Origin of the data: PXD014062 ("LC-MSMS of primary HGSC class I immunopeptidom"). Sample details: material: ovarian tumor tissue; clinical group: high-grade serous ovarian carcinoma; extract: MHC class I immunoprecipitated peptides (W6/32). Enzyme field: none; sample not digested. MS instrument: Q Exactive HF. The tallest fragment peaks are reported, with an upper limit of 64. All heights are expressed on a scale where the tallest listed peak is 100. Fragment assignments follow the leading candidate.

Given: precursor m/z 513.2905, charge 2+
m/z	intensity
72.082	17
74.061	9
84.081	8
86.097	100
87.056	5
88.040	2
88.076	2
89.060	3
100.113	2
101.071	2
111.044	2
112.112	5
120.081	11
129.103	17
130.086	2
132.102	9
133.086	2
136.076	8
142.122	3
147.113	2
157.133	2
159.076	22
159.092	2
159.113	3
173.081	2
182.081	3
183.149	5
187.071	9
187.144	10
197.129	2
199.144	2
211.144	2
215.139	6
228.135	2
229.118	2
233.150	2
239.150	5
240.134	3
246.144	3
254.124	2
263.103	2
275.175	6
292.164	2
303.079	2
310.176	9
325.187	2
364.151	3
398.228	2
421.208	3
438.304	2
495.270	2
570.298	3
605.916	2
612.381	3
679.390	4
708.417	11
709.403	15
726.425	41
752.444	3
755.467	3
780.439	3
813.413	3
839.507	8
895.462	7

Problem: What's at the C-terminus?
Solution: Leucine or isoleucine [L/I].

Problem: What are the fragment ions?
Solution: y1 = 132.102, y2 = 246.144, y5 = 612.381, y6 = 726.425, y7 = 839.507, b2 = 187.071, b5 = 570.298, b7 = 780.439, y2-H2O = 228.135, y2-NH3 = 229.118, y6-NH3 = 709.403, a1 = 88.040, a2 = 159.076, a7 = 752.444, int(PL-CO) = 183.149, int(PL) = 211.144, int(PLN) = 325.187, imm(L/I) = 86.097, imm(N) = 87.056

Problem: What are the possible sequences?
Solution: DALNRPLNI
Assignment confidence: 99%

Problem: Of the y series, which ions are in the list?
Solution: y1, y2, y5, y6 and y7.